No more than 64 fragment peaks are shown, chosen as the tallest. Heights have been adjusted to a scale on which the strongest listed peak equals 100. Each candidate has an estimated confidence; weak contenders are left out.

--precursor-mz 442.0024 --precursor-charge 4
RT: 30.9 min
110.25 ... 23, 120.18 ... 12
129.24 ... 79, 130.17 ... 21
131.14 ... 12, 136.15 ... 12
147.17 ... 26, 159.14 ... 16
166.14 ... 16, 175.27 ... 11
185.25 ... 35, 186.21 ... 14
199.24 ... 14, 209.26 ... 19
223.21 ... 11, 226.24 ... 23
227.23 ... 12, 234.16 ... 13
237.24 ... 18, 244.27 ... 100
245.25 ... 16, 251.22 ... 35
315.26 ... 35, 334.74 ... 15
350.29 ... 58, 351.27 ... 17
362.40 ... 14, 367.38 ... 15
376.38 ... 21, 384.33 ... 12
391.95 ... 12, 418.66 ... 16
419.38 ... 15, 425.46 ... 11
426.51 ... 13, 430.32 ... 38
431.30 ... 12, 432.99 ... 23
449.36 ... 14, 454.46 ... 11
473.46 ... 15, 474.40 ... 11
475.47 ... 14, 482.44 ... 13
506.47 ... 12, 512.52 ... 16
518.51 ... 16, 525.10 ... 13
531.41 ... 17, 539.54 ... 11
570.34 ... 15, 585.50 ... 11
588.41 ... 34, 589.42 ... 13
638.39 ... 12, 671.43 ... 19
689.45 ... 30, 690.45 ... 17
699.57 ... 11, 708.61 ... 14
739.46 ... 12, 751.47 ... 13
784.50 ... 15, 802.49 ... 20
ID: VIHVESGKILTGTDAPK
Assignment confidence: firm
Mods: none
Chemical formula: C78H133N21O25
Matched intensity: 50%
Bond coverage: 10 of 16
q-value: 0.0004
Protein: SWI/SNF-related matrix-associated actin-dependent regulator of chromatin subfamily A member 4 (SMARCA4, P51532)
Location: 619-635
Precursor neutral mass: 1763.980 Da
Residues the ladder does not order: V1-H3, E5-I9
Peak assignments: y1 147.17, y2 244.27, y3 315.26, y4 430.32, y5 531.41, y6 588.41, y7 689.45, y8 802.49, y14²⁺ 708.61, b3 350.29, b4 449.36, b9²⁺ 482.44, y1-H2O 129.24, y2-H2O 226.24, y6-H2O 570.34, y7-H2O 671.43, a2 185.25, H immonium 110.25, b3+i 351.27, y4+i 431.30, y7+i 690.45

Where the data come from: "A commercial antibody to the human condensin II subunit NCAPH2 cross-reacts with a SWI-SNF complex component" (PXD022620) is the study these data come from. Sample: Homo sapiens. Conditions of this sample: extract: on-bead tryptic digest of immunoprecipitate; method: Orbitrap Fusion. The protein sample was treated with trypsin for digestion. Fragmentation method: HCD. Fragment masses are of low resolution, good to about 0.5 m/z.